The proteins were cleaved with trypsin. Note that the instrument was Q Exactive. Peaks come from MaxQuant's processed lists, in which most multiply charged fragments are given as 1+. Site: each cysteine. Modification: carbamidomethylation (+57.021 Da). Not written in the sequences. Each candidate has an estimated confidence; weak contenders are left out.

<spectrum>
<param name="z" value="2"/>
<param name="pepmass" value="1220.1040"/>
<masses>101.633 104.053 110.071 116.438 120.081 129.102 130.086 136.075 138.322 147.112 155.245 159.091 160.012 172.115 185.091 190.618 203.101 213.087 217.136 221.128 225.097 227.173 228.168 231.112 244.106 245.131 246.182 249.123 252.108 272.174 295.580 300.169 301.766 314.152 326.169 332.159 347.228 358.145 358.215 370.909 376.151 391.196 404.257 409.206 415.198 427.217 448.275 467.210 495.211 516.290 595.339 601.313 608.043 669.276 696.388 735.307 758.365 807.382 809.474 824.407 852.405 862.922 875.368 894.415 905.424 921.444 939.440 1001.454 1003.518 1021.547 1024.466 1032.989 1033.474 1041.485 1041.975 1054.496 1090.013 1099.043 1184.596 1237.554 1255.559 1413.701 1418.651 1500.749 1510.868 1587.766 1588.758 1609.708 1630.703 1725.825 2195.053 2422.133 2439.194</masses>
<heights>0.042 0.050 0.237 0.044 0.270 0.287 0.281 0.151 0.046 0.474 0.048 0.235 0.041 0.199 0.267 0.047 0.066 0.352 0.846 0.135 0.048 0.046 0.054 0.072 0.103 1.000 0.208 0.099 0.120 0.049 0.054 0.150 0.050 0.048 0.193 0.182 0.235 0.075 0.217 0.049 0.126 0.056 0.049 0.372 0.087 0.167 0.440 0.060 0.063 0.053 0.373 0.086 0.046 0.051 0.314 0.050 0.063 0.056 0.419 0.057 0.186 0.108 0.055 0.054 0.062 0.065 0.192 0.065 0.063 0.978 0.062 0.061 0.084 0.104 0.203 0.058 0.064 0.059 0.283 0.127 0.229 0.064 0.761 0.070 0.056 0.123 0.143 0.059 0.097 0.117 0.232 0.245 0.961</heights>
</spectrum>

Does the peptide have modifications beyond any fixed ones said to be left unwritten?
None.

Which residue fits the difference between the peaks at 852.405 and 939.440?
Between the peaks lies a gap of 87.035, matching serine (S), for which the residue mass is 87.032.

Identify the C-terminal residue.
Lysine, i.e. K.

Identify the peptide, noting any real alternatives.
#1 MIIWGNHSSTQYPDLTFTTVK (very strong)

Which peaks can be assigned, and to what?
{"147.112": "y1+ +K", "246.182": "y2+ +V", "347.228": "y3+ +T", "448.275": "y4+ +T", "595.339": "y5+ +F", "696.388": "y6+ +T", "809.474": "y7+ +L", "1021.547": "y9+ +PD", "1184.596": "y10+ +Y", "1413.701": "y12+ +TQ", "1500.749": "y13+ +S", "1587.766": "y14+ +S", "862.922": "y15++ +H", "1041.485": "y18++ +WGN", "2195.053": "y19+ +I", "245.131": "b2+ +MI", "358.215": "b3+ +I", "601.313": "b5+ +WG", "852.405": "b7+ +NH", "939.440": "b8+ +S", "1255.559": "b11+ +STQ", "1418.651": "b12+ +Y", "758.365": "b13++ +P", "1630.703": "b14+ +D", "129.102": "y1-H2O+", "130.086": "y1-NH3+", "228.168": "y2-H2O+", "1032.989": "y18-NH3++", "921.444": "b8-H2O+", "1237.554": "b11-H2O+", "1725.825": "b15-H2O+", "217.136": "a2+", "2439.194": "precursor+", "185.091": "internal PD-CO", "203.101": "internal TT", "213.087": "internal PD", "221.128": "internal TF-CO", "225.097": "internal HS", "227.173": "internal II", "231.112": "internal TF-H2O", "244.106": "internal WG", "249.123": "internal TF", "252.108": "internal NH", "272.174": "internal IW-CO", "300.169": "internal IW", "326.169": "internal PDL", "376.151": "internal YPD", "427.217": "internal PDLT", "104.053": "Imm-M", "110.071": "Imm-H", "120.081": "Imm-F", "136.075": "Imm-Y", "159.091": "Imm-W", "1588.758": "y14+ isotope"}

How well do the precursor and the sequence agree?
The expected m/z is 1220.1043, making the error -0.2 ppm.

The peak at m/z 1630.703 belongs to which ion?
You are looking at b14+ at m/z 1630.703, which corresponds to the first 14 residues (MIIWGNHSSTQYPD), charge 1+.